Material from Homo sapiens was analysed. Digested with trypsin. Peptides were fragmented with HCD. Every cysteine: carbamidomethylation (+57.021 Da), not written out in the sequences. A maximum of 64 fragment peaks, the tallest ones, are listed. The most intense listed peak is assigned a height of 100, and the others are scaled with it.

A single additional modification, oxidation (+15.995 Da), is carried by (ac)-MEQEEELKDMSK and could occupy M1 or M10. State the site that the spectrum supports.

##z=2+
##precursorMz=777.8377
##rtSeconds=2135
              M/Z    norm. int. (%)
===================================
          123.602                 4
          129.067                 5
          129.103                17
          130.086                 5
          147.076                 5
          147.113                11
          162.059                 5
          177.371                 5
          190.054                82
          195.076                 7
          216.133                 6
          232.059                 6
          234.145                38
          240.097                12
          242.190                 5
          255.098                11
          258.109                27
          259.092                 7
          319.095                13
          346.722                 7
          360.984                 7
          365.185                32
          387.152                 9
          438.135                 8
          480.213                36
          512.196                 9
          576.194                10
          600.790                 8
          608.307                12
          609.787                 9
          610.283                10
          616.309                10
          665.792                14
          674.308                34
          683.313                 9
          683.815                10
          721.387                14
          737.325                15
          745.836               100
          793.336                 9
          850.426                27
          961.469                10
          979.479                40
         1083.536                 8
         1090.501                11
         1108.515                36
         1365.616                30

M1 carries the modification: (ac)-M(ox)EQEEELKDMSK. Putting the modification on M1 matches b1 at 190.054, y4 at 480.213 and y8 at 979.479; putting it on M10 does not.

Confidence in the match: very strong, 99%
Identified fragments: 129.10 -> y1-H2O | 130.09 -> y1-NH3 | 147.11 -> y1 | 162.06 -> a1 | 190.05 -> b1 | 216.13 -> y2-H2O | 234.15 -> y2 | 240.10 -> int EQ-H2O | 255.10 -> b2-CH4SO | 258.11 -> int EQ | 259.09 -> int EE | 319.10 -> b2 | 365.19 -> y3 | 387.15 -> int EQE | 480.21 -> y4 | 512.20 -> b4-CH4SO | 576.19 -> b4 | 608.31 -> y5 | 609.79 -> y10-H2O++ | 610.28 -> y10-NH3++ | 674.31 -> y11-H2O++ | 683.31 -> y11++ | 683.82 -> y11++ isotope | 721.39 -> y6 | 745.84 -> precursor-CH4SO++ | 850.43 -> y7 | 961.47 -> y8-H2O | 979.48 -> y8 | 1090.50 -> y9-H2O | 1108.52 -> y9 | 1365.62 -> y11